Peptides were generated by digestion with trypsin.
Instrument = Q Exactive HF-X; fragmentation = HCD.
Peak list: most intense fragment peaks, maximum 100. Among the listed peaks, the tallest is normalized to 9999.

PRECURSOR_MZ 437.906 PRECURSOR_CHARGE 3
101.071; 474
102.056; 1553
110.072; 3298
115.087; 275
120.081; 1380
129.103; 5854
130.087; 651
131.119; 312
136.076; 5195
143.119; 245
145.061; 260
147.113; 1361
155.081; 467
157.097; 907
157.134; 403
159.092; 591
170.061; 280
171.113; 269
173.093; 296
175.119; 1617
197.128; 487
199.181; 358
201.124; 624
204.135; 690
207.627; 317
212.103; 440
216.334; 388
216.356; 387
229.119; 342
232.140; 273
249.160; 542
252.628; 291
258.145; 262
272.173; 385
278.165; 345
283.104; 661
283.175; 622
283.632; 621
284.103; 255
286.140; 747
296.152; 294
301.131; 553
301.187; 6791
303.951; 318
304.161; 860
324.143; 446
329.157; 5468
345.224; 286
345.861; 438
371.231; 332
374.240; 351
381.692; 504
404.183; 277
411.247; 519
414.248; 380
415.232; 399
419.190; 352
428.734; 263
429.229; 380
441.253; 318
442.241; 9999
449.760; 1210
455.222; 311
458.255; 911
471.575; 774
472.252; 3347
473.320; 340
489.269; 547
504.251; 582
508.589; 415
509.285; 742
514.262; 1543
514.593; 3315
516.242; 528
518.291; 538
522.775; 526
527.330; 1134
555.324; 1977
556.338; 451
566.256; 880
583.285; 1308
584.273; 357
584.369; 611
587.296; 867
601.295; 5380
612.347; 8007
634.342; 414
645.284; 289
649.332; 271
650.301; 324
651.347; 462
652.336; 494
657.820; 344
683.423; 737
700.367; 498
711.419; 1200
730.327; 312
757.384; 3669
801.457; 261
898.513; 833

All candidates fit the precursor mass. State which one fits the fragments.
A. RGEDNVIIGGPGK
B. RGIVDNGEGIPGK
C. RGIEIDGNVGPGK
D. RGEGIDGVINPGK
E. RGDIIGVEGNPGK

Choose E, RGDIIGVEGNPGK. Count of matched b and y ions: 4 for A, 3 for B, 4 for C, 4 for D and 14 for E.

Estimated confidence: high
Peak annotations:
  442.241 b4
  612.347 b6
  301.187 y3
  129.103 y1-H2O
  329.157 b3
  601.295 y6
  757.384 y8
  472.252 y5
  555.324 b5
  102.056 immonium E
  147.113 y1
  583.285 y6-H2O
  711.419 b7
  527.330 a5
  157.097 GV internal
  286.140 GDI internal
  683.423 a7
  204.135 y2
  130.087 y1-NH3
  201.124 DI-CO internal
  283.175 y3-H2O
  700.367 y7
  155.081 PG internal
  212.103 NP internal
  415.232 y4
  414.248 a4
  584.273 y6-NH3
  278.165 b5(2+)
  229.119 DI internal
  455.222 y5-NH3
  171.113 IG internal
  143.119 IG-CO internal